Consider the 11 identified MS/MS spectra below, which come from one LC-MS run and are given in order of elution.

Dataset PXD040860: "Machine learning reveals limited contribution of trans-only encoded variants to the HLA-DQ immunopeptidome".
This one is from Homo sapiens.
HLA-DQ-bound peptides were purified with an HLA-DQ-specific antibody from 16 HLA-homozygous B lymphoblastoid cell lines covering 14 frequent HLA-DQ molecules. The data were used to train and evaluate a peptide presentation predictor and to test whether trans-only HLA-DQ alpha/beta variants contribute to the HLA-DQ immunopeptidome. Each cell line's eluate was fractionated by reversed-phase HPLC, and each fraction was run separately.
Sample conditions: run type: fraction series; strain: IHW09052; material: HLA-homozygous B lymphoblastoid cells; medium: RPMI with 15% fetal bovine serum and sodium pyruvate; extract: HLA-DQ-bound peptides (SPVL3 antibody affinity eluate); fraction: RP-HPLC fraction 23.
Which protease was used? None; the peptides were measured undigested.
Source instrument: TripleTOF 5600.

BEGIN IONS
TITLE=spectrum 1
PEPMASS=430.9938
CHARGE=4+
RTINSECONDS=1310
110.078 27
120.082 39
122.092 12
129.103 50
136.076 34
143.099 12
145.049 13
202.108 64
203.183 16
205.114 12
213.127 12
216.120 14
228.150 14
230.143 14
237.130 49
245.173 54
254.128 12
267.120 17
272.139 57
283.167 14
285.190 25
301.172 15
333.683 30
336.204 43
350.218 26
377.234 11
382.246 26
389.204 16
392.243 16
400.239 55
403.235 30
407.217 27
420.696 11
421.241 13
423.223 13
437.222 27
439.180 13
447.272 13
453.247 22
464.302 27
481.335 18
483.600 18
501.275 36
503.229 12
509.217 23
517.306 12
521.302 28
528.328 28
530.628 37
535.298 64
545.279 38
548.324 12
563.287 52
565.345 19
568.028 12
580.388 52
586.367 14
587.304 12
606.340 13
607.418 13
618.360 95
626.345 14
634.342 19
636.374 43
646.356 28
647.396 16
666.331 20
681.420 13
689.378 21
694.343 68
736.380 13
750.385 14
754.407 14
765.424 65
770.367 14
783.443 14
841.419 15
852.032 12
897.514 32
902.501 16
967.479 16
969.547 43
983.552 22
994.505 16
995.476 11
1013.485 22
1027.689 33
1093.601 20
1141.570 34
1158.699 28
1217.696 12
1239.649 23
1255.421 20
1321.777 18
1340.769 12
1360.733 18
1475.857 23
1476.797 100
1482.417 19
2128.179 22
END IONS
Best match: RDKYMFATKVVHLL
Estimated confidence: 0.99
Elemental formula: C80H129N21O19S; Theoretical neutral mass: 1719.9494 Da; Precursor mass error: -1.9 ppm; Protein match: Sortilin-related receptor (SORL1, Q92673); Residues: 303-316
Identified fragments: 120.082 -> Imm-F; 136.076 -> Imm-Y; 254.128 -> b2-18; 272.139 -> b2; 336.204 -> internal VVH; 382.246 -> y3; 400.239 -> b3; 464.302 -> internal KVVH; 530.628 -> b13(3+); 545.279 -> b4-18; 563.287 -> b4; 580.388 -> y5; 694.343 -> b5; 841.419 -> b6; 995.476 -> b8-18; 1013.485 -> b8; 1141.570 -> b9; 1158.699 -> y10; 1476.797 -> b12

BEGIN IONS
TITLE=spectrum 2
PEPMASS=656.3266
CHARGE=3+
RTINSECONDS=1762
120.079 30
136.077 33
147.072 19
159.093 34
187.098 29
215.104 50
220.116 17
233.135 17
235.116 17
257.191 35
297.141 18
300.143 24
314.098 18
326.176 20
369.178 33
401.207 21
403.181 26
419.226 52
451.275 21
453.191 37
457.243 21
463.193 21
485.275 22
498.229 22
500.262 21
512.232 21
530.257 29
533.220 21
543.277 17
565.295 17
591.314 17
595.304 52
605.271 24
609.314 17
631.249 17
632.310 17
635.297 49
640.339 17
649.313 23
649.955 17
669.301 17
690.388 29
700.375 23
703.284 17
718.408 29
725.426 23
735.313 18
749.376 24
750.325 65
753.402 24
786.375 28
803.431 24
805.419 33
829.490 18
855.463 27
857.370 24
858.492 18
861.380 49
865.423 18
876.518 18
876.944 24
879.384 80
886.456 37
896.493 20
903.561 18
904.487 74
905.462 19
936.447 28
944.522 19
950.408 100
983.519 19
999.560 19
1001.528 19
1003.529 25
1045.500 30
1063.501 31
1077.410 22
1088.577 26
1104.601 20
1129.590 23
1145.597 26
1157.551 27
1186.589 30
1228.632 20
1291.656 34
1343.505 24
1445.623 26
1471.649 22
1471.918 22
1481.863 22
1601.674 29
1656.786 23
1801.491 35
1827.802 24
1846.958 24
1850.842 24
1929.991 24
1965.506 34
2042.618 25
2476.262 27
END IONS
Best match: DVFDKLSVIAEDSESGKQ
Estimated confidence: 0.90
Elemental formula: C84H135N21O33; Theoretical neutral mass: 1965.9531 Da; Precursor mass error: +2.5 ppm; Protein match: Interleukin-10 receptor subunit beta (IL10RB, Q08334); Residues: 290-307
Identified fragments: 120.079 -> Imm-F; 215.104 -> b2; 401.207 -> y4-18; 419.226 -> y4; 530.257 -> y5-18; 609.314 -> b11(2+); 635.297 -> y6; 700.375 -> b6-18; 750.325 -> y7; 805.419 -> b7; 876.944 -> y16(2+); 879.384 -> y8; 886.456 -> b8-18; 904.487 -> b8; 950.408 -> y9; 999.560 -> b9-18; 1045.500 -> y10-18; 1063.501 -> y10; 1088.577 -> b10

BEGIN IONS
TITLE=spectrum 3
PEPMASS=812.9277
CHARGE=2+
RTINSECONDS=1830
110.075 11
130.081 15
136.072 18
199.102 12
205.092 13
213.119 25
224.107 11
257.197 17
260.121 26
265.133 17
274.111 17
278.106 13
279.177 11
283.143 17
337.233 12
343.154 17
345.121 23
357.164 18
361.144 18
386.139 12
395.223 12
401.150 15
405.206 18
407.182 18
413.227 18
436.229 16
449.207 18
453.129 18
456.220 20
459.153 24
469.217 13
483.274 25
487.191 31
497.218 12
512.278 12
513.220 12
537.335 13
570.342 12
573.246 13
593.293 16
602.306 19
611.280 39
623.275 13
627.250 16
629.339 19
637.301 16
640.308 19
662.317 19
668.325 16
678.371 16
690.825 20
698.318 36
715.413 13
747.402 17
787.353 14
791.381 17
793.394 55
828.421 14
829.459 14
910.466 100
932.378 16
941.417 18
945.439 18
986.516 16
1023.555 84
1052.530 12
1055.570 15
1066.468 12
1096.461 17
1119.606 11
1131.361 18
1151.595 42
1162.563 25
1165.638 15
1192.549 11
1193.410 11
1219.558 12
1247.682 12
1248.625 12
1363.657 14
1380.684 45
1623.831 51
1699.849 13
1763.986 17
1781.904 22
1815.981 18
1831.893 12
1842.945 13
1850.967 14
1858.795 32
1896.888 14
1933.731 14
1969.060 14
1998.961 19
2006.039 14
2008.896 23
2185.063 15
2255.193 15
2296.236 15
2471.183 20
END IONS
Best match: SDATVHSIVIQDGGLL
Estimated confidence: 0.90
Elemental formula: C70H117N19O25; Theoretical neutral mass: 1623.8468 Da; Precursor mass error: -3.7 ppm; Protein match: Cell surface hyaluronidase CEMIP2 (CEMIP2, Q9UHN6); Residues: 145-160
Identified fragments: 512.278 -> b10(2+); 602.306 -> y6; 611.280 -> b6; 698.318 -> b7; 793.394 -> b8-18; 910.466 -> b9; 1023.555 -> b10; 1151.595 -> b11; 1248.625 -> b12-18; 1363.657 -> b14-17; 1380.684 -> b14

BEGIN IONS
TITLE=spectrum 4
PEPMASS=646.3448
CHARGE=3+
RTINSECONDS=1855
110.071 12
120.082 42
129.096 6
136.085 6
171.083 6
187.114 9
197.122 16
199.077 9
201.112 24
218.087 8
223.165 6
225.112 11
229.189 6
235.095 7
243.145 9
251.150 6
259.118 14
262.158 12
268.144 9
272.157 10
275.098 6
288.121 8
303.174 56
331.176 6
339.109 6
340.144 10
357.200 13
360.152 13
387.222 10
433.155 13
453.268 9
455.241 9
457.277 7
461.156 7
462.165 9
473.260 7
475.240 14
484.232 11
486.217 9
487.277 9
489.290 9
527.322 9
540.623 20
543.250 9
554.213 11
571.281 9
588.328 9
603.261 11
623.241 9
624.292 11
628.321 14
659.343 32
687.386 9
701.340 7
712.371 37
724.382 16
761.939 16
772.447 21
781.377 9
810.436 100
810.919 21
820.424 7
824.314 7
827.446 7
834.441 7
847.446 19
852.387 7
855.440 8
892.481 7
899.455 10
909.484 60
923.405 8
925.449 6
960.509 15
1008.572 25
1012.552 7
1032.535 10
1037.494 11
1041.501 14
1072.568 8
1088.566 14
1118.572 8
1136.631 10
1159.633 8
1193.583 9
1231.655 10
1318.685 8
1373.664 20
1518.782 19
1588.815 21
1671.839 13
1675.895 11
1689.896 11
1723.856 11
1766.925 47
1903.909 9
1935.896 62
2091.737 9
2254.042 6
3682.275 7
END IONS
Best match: GLFPVSEAQVHLALGDQR
Estimated confidence: 0.90
Elemental formula: C86H137N25O26; Theoretical neutral mass: 1936.0167 Da; Precursor mass error: -2.1 ppm; Protein match: Intercellular adhesion molecule 1 (ICAM1, P05362); Residues: 241-258
Identified fragments: 110.071 -> Imm-H; 120.082 -> Imm-F; 288.121 -> internal SEA; 303.174 -> y2; 455.241 -> y8(2+); 540.623 -> y15(3+); 571.281 -> y5-17; 659.343 -> y6; 712.371 -> y13(2+); 810.436 -> y15(2+); 892.481 -> y8-17; 909.484 -> y8; 1008.572 -> y9; 1136.631 -> y10; 1318.685 -> y12-18; 1766.925 -> y16

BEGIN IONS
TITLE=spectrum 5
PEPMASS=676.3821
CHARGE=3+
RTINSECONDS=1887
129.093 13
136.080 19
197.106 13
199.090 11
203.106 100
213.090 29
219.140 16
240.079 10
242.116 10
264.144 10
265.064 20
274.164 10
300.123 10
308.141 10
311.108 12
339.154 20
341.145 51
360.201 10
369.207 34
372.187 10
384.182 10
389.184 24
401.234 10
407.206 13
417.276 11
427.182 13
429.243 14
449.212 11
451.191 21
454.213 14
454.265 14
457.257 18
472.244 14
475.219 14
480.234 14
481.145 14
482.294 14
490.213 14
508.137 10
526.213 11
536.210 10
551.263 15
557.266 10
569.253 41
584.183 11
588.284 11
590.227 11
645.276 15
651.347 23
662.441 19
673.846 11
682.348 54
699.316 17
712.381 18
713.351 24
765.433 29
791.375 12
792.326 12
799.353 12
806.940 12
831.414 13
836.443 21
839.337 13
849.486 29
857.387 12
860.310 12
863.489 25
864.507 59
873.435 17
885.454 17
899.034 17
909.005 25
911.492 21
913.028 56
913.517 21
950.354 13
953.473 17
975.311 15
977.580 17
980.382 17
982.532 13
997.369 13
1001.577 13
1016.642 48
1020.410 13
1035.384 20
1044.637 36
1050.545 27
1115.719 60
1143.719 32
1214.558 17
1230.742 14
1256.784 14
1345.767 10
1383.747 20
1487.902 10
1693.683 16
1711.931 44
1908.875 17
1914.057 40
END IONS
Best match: IPDQLDPGTLIVIRGHVPS
Estimated confidence: 0.90
Elemental formula: C91H151N25O27; Theoretical neutral mass: 2026.1211 Da; Precursor mass error: +1.6 ppm; Protein match: Galectin-8 (LGALS8, O00214); Residues: 23-41
Identified fragments: 203.106 -> y2; 341.145 -> internal PDQ; 682.348 -> b6; 765.433 -> y7; 863.489 -> b16(2+); 864.507 -> y8; 909.005 -> y17(2+); 913.028 -> b17(2+); 977.580 -> y9; 1050.545 -> b10; 1230.742 -> y12-18; 1914.057 -> y18

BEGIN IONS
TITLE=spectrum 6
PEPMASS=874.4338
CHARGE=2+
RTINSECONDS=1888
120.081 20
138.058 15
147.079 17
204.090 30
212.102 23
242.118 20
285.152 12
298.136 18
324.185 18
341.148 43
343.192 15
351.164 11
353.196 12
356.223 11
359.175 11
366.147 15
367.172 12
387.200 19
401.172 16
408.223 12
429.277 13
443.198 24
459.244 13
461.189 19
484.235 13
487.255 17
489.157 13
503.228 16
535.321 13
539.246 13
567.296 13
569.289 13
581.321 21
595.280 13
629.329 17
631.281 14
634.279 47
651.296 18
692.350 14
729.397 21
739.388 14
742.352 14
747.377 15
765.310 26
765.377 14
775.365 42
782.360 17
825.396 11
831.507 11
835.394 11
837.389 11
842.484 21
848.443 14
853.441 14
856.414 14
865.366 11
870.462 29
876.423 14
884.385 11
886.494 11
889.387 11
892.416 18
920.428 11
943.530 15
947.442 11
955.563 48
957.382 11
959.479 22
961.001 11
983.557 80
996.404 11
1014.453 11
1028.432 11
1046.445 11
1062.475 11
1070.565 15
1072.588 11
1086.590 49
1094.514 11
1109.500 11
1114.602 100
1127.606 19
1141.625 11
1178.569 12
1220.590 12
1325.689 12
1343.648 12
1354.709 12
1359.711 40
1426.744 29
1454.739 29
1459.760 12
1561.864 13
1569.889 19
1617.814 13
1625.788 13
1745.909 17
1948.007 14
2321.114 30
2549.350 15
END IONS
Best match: DRTPVSTIIMPNEFQ
Estimated confidence: 0.90
Elemental formula: C76H122N20O25S; Theoretical neutral mass: 1746.8611 Da; Precursor mass error: -4.6 ppm; Protein match: Lymphocyte antigen 75 (LY75, O60449); Residues: 730-744
Identified fragments: 120.081 -> Imm-F; 147.079 -> y1; 341.148 -> internal PNE; 634.279 -> y5; 739.388 -> b7-18; 765.310 -> y6; 853.441 -> b8-17; 870.462 -> b8; 955.563 -> a9; 983.557 -> b9; 1114.602 -> b10; 1325.689 -> b12; 1426.744 -> a13; 1454.739 -> b13

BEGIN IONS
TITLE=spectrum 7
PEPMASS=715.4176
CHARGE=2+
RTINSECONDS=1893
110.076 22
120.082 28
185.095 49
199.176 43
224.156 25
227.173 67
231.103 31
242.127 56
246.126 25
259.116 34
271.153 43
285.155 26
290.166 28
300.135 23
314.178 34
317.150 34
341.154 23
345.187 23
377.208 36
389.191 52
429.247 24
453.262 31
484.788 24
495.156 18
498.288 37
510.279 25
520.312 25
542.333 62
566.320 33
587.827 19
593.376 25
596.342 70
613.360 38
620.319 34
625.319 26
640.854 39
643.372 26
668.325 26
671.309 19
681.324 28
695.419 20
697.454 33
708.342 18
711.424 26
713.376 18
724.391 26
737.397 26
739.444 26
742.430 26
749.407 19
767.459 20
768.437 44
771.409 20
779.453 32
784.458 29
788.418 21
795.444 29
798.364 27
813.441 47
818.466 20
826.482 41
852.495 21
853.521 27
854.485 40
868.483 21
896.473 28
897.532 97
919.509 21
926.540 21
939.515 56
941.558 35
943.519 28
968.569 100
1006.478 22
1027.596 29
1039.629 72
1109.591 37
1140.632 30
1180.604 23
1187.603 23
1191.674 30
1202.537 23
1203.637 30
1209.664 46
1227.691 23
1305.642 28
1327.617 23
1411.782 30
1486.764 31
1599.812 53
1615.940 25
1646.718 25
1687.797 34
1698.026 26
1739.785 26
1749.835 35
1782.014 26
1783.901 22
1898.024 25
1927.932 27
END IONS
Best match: ILEAAKSIAAATSAL
Estimated confidence: 0.99
Elemental formula: C63H112N16O21; Theoretical neutral mass: 1428.8188 Da; Precursor mass error: +1.3 ppm
Identified fragments: 199.176 -> a2; 227.173 -> b2; 290.166 -> y3; 484.788 -> b10(2+); 498.288 -> b5; 520.312 -> b11(2+); 640.854 -> b14-18(2+); 695.419 -> b7-18; 826.482 -> b8; 897.532 -> b9; 968.569 -> b10; 1039.629 -> b11; 1140.632 -> b12; 1203.637 -> y13; 1209.664 -> b13-18; 1227.691 -> b13

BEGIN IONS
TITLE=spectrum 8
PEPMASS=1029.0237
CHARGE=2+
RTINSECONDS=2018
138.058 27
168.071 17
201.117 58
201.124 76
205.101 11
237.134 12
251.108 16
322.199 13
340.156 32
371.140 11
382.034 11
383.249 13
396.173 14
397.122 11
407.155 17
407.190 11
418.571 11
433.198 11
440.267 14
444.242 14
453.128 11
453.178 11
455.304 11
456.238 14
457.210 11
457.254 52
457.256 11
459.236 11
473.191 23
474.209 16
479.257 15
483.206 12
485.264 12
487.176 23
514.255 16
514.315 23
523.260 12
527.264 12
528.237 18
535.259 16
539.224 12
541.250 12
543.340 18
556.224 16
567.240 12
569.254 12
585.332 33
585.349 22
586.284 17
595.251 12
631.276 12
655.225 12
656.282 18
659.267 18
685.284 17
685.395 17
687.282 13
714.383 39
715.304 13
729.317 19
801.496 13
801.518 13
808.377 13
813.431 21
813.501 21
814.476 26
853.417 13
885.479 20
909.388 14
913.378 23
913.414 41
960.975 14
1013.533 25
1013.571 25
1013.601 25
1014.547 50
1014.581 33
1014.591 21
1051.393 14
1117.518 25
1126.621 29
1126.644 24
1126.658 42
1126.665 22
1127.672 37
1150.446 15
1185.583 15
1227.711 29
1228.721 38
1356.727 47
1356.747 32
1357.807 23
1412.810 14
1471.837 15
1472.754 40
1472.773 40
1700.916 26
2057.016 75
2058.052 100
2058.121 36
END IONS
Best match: DLEDLDETISIVEANPRK
Estimated confidence: 0.90
Elemental formula: C87H145N23O34; Theoretical neutral mass: 2056.0324 Da; Precursor mass error: +0.2 ppm; Protein match: Syntaxin-6 (STX6, O43752); Residues: 60-77
Identified fragments: 201.124 -> a2; 340.156 -> b3-18; 473.191 -> b4; 514.315 -> y4; 585.349 -> y5; 714.383 -> y6; 913.378 -> b8-18; 1013.571 -> y9; 1126.658 -> y10; 1227.711 -> y11; 1228.721 -> y11 M+1; 1356.747 -> y12

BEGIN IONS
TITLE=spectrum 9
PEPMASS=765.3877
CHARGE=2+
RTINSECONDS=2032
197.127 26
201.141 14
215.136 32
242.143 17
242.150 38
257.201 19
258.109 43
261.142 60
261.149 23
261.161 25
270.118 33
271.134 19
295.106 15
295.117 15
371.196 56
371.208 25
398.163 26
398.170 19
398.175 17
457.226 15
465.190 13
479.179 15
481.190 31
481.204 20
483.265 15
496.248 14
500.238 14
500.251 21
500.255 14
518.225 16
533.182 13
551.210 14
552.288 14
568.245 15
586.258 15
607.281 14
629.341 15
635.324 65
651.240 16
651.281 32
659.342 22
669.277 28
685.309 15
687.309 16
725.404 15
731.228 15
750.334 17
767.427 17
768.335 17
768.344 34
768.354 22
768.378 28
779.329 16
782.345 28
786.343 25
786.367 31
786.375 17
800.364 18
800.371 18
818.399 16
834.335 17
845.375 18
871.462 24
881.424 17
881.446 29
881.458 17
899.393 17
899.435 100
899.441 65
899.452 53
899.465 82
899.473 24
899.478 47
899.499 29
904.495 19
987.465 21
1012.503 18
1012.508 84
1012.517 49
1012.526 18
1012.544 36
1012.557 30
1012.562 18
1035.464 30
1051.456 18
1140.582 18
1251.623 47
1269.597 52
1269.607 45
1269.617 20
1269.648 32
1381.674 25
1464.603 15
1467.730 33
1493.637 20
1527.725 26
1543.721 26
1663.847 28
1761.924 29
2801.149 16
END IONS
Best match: VPGDQTSTIIQELE
Estimated confidence: 0.90
Elemental formula: C65H108N16O26; Theoretical neutral mass: 1528.7621 Da; Precursor mass error: -0.8 ppm; Protein match: Tenascin (TNC, P24821); Residues: 670-683
Identified fragments: 197.127 -> b2; 261.142 -> y2; 500.238 -> y4-18; 685.309 -> b7; 768.354 -> b8-18; 786.367 -> b8; 881.424 -> b9-18; 899.452 -> b9; 1012.526 -> b10; 1140.582 -> b11; 1251.623 -> b12-18; 1269.617 -> b12

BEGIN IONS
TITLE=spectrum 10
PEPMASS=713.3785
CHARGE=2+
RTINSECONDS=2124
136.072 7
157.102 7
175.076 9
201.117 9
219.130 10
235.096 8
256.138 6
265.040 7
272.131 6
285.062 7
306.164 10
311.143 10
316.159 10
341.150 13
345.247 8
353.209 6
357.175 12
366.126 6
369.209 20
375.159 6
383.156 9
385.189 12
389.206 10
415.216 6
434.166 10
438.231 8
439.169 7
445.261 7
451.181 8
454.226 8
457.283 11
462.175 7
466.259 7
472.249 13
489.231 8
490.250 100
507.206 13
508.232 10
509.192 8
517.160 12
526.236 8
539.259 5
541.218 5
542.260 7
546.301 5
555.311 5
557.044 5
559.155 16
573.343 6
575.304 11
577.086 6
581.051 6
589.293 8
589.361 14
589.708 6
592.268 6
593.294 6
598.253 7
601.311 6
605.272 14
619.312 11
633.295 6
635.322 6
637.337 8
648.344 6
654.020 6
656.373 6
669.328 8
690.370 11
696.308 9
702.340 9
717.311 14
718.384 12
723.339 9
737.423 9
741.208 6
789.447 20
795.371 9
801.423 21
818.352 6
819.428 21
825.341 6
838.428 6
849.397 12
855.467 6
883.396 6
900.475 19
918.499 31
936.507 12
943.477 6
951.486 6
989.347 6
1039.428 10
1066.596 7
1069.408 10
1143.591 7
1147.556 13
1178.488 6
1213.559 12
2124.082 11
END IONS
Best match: YSLSSVVTVPSSSL
Estimated confidence: 0.90
Elemental formula: C63H104N14O23; Theoretical neutral mass: 1424.7399 Da; Precursor mass error: +1.8 ppm
Identified fragments: 219.130 -> y2; 306.164 -> y3; 472.249 -> y5-18; 490.250 -> y5; 619.312 -> b6-18; 690.370 -> y7; 718.384 -> b7-18; 789.447 -> y8; 819.428 -> b8-18; 918.499 -> b9-18; 936.507 -> b9

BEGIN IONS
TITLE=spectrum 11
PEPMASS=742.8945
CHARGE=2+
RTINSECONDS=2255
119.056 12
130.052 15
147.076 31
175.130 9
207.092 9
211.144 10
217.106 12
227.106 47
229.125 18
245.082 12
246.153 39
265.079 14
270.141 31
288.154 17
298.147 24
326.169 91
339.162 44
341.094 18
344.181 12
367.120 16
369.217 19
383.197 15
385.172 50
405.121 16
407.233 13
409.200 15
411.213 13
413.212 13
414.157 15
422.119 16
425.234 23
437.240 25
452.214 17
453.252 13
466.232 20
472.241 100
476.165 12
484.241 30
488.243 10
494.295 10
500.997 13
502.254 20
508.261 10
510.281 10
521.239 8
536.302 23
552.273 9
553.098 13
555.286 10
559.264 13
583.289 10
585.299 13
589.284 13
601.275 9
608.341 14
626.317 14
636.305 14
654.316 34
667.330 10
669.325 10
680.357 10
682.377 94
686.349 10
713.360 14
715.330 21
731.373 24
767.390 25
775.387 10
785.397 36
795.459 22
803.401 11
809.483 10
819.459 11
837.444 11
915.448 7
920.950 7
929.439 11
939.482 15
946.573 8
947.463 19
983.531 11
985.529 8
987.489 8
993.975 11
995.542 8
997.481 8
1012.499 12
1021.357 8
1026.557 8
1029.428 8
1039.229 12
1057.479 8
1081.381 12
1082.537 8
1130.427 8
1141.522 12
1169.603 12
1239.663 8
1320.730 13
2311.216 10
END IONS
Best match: DSLSVSTLPLPEVQ
Estimated confidence: 0.99
Elemental formula: C65H109N15O24; Theoretical neutral mass: 1483.7770 Da; Precursor mass error: -1.7 ppm; Protein match: Cytokine receptor common subunit gamma (IL2RG, P31785); Residues: 48-61
Identified fragments: 130.052 -> y1-17; 147.076 -> y1; 288.154 -> a3; 326.169 -> internal PEV; 385.172 -> b4-18; 437.240 -> internal PLPE; 472.241 -> y4; 484.241 -> b5-18; 502.254 -> b5; 589.284 -> b6; 682.377 -> y6; 785.397 -> b8-18; 795.459 -> y7; 803.401 -> b8; 983.531 -> y9; 995.542 -> b10-18; 1239.663 -> b12